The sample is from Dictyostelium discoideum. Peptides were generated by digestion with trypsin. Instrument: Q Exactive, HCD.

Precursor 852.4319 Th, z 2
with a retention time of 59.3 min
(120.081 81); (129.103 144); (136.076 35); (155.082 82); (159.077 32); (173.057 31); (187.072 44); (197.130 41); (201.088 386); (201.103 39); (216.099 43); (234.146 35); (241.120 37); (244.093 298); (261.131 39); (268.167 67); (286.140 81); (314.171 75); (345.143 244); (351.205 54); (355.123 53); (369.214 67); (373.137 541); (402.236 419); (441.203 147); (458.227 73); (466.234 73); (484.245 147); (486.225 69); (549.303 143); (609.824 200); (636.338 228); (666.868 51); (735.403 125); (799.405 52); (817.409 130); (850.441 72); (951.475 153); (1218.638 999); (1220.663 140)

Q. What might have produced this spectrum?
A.
1. GDAEIPGLTDVSFPASK (0.99)

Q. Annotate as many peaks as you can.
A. y2 = 234.146, y4 = 402.236, y5 = 549.303, y6 = 636.338, y7 = 735.403, y8 = 850.441, y9 = 951.475, y12 = 1218.638, y12++ = 609.824, b2 = 173.057, b3 = 244.093, b4 = 373.137, b5 = 486.225, y1-H2O = 129.103, b4-H2O = 355.123, a3 = 216.099, a4 = 345.143, a5 = 458.227, PG internal = 155.082, AS internal = 159.077, DA internal = 187.072, AE internal = 201.088, IPG internal = 268.167, AEI internal = 314.171, PGLT internal = 369.214, PGLTD internal = 484.245, immonium F = 120.081